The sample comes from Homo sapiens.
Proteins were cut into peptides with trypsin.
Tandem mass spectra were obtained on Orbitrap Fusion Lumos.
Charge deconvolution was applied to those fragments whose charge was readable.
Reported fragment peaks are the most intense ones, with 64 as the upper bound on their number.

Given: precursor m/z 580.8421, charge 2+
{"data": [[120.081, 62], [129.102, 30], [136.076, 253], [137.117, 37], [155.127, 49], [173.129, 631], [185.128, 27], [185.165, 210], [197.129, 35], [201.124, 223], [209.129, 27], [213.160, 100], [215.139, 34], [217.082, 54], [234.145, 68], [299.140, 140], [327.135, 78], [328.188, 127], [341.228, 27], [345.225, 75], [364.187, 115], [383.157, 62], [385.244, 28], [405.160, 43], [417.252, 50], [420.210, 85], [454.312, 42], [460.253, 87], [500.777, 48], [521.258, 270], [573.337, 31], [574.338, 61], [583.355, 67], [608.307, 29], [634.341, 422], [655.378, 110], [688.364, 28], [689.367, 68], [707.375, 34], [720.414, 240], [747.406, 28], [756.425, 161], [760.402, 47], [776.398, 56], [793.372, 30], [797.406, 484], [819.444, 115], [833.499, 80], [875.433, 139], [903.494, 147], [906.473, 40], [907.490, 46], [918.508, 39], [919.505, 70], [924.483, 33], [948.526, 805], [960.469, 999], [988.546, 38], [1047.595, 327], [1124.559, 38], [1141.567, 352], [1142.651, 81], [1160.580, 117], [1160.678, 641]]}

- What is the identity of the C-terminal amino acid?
  K, that is, lysine.

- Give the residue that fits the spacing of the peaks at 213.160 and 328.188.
  The step is 115.028; aspartate (D) has residue mass 115.027 and matches it.

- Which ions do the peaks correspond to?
  y1 = 155.127, y3 = 341.228, y4 = 454.312, y5 = 583.355, y6 = 720.414, y7 = 833.499, y7++ = 417.252, y8 = 948.526, y9 = 1047.595, b2 = 213.160, b3 = 328.188, b6 = 707.375, b8 = 907.490, y1-H2O = 137.117, b6-H2O = 689.367, b9-H2O = 988.546, a2 = 185.165, precursor = 1160.678

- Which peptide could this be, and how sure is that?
  IVDIHELSVK(+8)
Match probability: 99%

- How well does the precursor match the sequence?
  Calculation gives m/z 580.8419, hence an error of +0.4 ppm.

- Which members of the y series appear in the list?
  y1, y3, y4, y5, y6, y7, y8 and y9.

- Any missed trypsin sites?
  None present.